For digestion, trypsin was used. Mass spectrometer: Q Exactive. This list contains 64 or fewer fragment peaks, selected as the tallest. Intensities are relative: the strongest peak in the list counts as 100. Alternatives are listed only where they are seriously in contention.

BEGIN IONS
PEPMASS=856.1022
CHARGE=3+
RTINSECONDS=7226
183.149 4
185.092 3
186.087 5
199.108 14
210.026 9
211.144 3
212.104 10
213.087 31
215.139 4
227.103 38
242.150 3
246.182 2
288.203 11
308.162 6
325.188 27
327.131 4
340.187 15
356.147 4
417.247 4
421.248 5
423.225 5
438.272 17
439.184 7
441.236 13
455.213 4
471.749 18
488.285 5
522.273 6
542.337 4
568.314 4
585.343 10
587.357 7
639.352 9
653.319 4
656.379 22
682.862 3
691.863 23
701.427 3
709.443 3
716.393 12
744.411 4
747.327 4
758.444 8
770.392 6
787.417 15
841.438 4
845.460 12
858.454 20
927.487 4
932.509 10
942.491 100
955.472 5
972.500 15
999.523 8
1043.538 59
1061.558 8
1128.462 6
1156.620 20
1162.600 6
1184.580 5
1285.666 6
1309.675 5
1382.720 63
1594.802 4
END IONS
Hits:
* NPIIFAMANPDPEITPEEVAEIR, probability 99%
Mods: none | Calculated mass: 2565.2785 Da | Matched intensity: 88% | Backbone bonds with an ion: 19 of 22 | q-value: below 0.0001 | Neutral mass: 2565.285 Da | Order not fixed by the main ion series: N1-P2, P10-D11, I22-R23
Assigned peaks: 942.491 y(8); 1382.720 y(12); 1043.538 y(9); 227.103 int. PE; 213.087 int. PD; 325.188 b(3); 691.863 y(12)++; 656.379 b(6); 858.454 b(8); 1156.620 y(10); 471.749 y(8)++; 438.272 b(4); 340.187 int. PEI; 787.417 b(7); 972.500 b(9); 199.108 int. TP; 441.236 int. PEIT; 716.393 y(6); 288.203 y(2); 212.104 b(2); 585.343 b(5); 639.352 b(6)-NH3; 439.184 int. PDPE; 587.357 y(5); 1285.666 y(11); 522.273 y(9)++; 770.392 b(7)-NH3; 308.162 b(3)-NH3; 488.285 y(4); 186.087 int. AN; 423.225 y(7)++; 955.472 b(9)-NH3; 421.248 b(4)-NH3; 1184.580 b(11); 356.147 int. PEE; 327.131 int. NPD; 653.319 int. PDPEIT; 1594.802 y(14); 841.438 b(8)-NH3; 455.213 int. DPEI; 215.139 int. IT; 542.337 int. PIIFA; 568.314 b(5)-NH3; 417.247 y(3); 183.149 int. PI-CO; 211.144 int. PI; 185.092 int. PD-CO; 682.862 y(12)-H2O++